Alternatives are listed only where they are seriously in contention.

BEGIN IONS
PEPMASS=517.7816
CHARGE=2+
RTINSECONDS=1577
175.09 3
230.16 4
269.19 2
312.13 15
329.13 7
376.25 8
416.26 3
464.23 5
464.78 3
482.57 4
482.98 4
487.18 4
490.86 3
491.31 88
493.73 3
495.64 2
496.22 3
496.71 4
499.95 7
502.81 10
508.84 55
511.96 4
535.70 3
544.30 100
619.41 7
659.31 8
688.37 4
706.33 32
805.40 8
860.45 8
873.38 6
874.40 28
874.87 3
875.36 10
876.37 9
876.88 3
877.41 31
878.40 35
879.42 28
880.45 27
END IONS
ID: (+304.21)-ADGASPGR (0.99)
PTMs: a TMTpro tag on the N-terminus; Chemical formula: C36[13C]7H72N12[15N]2O15; Monoisotopic mass: 1033.5477 Da; Mass error: +0.9 ppm; Protein match: SgaA-like protein (KY5_5982c, A0A291QGR2); Residues: 6-13; Species: Streptomyces formicae; Observed mass: 1033.549 Da; Order taken from the database: P6-G7
Fragment matches: 175.09 (y1); 312.13 (y3-NH3); 329.13 (y3); 376.25 (b1); 416.26 (y4); 487.18 (y5); 491.31 (b2); 508.84 (precursor-H2O++); 544.30 (y6); 619.41 (b4); 659.31 (y7); 688.37 (b5-H2O); 706.33 (b5); 860.45 (b7)

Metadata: The sample comes from Streptomyces formicae. The sample: material: whole-cell biomass; medium: SFM agar; time: 5 days growth. Digest: trypsin. Run on Orbitrap Eclipse, fragmented with CID. Expect fragment mass errors of up to 0.5 m/z.